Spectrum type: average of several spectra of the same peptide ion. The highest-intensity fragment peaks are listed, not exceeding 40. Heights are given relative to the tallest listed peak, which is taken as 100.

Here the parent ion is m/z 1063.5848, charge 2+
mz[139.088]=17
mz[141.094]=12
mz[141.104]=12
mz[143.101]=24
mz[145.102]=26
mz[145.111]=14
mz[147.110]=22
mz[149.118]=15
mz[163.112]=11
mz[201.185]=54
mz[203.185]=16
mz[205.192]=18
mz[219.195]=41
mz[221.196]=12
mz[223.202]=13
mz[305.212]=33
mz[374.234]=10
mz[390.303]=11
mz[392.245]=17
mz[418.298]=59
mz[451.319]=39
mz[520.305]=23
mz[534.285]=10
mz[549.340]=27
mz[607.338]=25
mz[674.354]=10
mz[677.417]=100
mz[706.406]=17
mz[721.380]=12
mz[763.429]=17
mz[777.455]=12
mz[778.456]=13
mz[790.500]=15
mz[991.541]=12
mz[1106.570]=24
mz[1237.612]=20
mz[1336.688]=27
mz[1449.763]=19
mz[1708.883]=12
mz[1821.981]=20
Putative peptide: (+304.21)-SGASVGIDDMVIPEK(+304.21)
Confidence: very strong
Molecular formula: C78[13C]14H156N22[15N]2O30S
Calculated monoisotopic mass: 2125.1550 Da
Explained intensity: 44%
Bond coverage: 11 of 14
Protein's organism: Escherichia coli
Stretches of unproven order: G2-A3, I7-D8, P13-E14
Peak annotations: tag ion 305.212, b1 392.245, y1 451.319, b3 520.305, b4 607.338, y3 677.417, b5 706.406, b6 763.429, y4 790.500, b8 991.541, b9 1106.570, b10 1237.612, b11 1336.688, b12 1449.763

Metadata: The sample was taken from Escherichia coli. MS2 fragmentation method: HCD.